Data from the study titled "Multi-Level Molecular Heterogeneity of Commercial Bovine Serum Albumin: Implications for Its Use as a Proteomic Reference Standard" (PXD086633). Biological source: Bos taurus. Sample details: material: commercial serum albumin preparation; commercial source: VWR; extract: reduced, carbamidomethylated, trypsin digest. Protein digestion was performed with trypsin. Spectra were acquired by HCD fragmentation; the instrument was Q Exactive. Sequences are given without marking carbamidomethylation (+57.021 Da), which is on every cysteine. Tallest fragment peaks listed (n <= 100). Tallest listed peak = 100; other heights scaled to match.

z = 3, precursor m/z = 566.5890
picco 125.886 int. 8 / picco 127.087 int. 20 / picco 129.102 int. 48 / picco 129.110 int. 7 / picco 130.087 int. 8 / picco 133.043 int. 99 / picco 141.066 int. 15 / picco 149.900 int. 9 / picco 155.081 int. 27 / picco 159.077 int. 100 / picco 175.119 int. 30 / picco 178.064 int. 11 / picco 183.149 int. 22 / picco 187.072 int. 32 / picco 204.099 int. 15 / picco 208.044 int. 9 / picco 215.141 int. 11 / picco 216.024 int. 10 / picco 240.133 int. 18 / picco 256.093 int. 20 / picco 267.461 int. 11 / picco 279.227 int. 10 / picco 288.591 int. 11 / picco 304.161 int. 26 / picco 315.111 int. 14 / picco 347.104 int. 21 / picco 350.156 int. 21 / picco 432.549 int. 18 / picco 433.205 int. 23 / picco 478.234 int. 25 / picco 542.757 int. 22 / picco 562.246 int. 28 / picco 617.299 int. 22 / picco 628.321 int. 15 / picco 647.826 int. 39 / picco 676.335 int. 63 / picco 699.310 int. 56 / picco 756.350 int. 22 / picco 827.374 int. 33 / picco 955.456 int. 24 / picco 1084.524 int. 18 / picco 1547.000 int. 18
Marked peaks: 175.119 is y1 | 304.161 is y2 | 433.205 is y3 | 562.246 is y4 | 699.310 is y5 | 350.156 is y5++ | 827.374 is y6 | 955.456 is y7 | 478.234 is y7++ | 542.757 is y8++ | 647.826 is y10++ | 676.335 is y11++ | 756.350 is y12++ | 187.072 is b2 | 347.104 is b3 | 159.077 is a2 | 127.087 is internal-GP-CO | 155.081 is internal-GP | 315.111 is internal-CGP | 133.043 is imm. C(cam)
Interpretation: DACGPLEKQHEEER - 0.99
Modifications: only the fixed ones; Calculated mass: 1696.7475 Da; Precursor mass error: -1.4 ppm; Share of listed intensity explained: 68%; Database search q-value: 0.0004; Order not fixed by the main ion series: D1-A2, P5-L6